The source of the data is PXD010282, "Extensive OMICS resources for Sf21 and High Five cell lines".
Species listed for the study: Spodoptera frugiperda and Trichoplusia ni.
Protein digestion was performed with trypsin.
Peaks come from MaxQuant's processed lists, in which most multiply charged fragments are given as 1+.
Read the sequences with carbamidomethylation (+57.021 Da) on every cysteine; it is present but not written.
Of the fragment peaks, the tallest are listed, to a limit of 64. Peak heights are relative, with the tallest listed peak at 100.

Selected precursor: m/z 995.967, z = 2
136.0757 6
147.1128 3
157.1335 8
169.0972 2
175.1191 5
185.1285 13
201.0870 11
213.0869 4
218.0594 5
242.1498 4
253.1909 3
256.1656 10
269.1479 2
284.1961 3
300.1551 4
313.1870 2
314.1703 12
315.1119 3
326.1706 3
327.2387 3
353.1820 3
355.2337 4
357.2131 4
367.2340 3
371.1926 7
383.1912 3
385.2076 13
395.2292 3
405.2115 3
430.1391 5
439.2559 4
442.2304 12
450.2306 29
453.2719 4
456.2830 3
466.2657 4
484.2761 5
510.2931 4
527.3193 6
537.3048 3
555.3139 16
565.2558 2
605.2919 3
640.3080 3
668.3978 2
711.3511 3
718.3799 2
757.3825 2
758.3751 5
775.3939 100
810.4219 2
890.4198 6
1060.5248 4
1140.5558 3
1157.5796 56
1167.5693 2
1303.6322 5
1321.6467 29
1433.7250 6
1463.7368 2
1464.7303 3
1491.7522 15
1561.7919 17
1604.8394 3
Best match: CGPDPPSIEDIVACGYLK
Assignment confidence: highly likely, 90%
Runners-up: none close
Mods: only the fixed ones | Chemical formula: C86H135N21O29S2 | Cleavages seen: 9 of 17 | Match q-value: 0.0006 | Species: Spodoptera frugiperda | Neutral mass: 1989.919 Da
Matched peaks:
| m/z | ion |
|---|---|
| 1561.7919 | y14 |
| 136.0757 | Y immonium |
| 218.0594 | b2 |
| 430.1391 | b4 |
| 1464.7303 | y13 |
| 315.1119 | b3 |
| 711.3511 | y6 |
| 147.1128 | y1 |
| 640.3080 | y5 |
| 1167.5693 | y10 |
| 810.4219 | y7 |